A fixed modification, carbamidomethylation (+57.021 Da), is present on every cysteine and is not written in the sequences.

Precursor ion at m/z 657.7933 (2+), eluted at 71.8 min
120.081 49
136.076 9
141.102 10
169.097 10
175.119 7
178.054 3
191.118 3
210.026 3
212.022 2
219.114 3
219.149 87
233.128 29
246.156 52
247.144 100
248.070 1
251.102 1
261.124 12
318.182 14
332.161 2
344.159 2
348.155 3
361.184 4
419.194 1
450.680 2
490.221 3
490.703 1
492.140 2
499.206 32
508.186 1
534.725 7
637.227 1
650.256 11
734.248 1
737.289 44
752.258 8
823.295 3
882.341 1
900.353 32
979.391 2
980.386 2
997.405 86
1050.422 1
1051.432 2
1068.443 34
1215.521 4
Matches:
- VFAPYSCEDAR, 99%
Modifications: only the fixed ones
Elemental formula: C57H83N15O19S
Error: +0.8 ppm
Explained intensity: 98%
Organism: Leishmania tarentolae
Precursor neutral mass: 1313.572 Da
Order not shown by the fragments: none
Annotation:
120.081 49 immonium F
136.076 9 immonium Y
141.102 10 internal AP-28
169.097 10 internal AP
175.119 7 y1
178.054 3 unknown
191.118 3 internal FA-28
210.026 3 unknown
212.022 2 unknown
219.114 3 internal FA
219.149 87 a2
233.128 29 internal PY-28
246.156 52 y2
247.144 100 b2
248.070 1 internal SC
251.102 1 internal YS
261.124 12 internal PY
318.182 14 b3
332.161 2 internal APY
344.159 2 y3-17
348.155 3 internal PYS
361.184 4 y3
419.194 1 internal APYS
450.680 2 y7^2+
490.221 3 y4
490.703 1 unknown
492.140 2 internal SCED
499.206 32 y8^2+
508.186 1 internal PYSC
534.725 7 y9^2+
637.227 1 internal PYSCE
650.256 11 y5
734.248 1 unknown
737.289 44 y6
752.258 8 internal PYSCED
823.295 3 unknown
882.341 1 y7-18
900.353 32 y7
979.391 2 y8-18
980.386 2 y8-17
997.405 86 y8
1050.422 1 y9-18
1051.432 2 unknown
1068.443 34 y9
1215.521 4 y10

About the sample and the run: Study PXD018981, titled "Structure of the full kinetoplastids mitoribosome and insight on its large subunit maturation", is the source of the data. Organisms in this study: Leishmania tarentolae and Trypanosoma cruzi cruzi. Peptides were generated by digestion with trypsin. Acquisition instrument: Q Exactive.